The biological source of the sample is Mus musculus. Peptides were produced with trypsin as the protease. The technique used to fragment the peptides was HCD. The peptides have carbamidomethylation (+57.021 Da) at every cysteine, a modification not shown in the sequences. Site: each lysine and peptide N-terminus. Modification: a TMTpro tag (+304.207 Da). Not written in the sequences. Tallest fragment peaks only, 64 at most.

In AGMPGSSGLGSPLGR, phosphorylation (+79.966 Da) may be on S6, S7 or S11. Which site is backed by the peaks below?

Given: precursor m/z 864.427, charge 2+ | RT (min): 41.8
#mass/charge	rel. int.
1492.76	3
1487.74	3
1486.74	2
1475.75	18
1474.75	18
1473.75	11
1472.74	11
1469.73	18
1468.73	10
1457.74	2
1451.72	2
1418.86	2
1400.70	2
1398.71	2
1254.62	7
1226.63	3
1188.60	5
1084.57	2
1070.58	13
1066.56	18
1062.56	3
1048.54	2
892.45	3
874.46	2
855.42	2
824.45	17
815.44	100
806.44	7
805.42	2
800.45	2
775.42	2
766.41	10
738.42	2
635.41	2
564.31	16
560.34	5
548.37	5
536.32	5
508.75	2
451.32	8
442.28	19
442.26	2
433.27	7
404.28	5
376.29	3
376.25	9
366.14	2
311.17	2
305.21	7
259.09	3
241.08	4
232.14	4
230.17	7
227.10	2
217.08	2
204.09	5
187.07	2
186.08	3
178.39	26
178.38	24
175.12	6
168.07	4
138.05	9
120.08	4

So it is S11: AGMPGSSGLGS[Phospho]PLGR. Localization to S11 is in line with b7 at 892.45 and b9 at 1062.56; localization to S7 is not. b6 at 805.42, b7 at 892.45 and b9 at 1062.56 can be matched with the modification on S11, but not with it on S6.

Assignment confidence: secure, 99%
Fragment assignments: y1 +R (175.12), y2 +G (232.14), y4 +PL (442.28), b1 +A (376.25), b2 +G (433.27), b3 +M (564.31), b6 +PGS (805.42), b7 +S (892.45), b9 +GL (1062.56), y8-H3PO4 (738.42), y12-H3PO4 (1066.56), y14-H3PO4 (1254.62), b11-H3PO4 (1188.60), a3 (536.32), precursor-H3PO4++ (815.44), precursor-H2O++ (855.42), intact tag (305.21)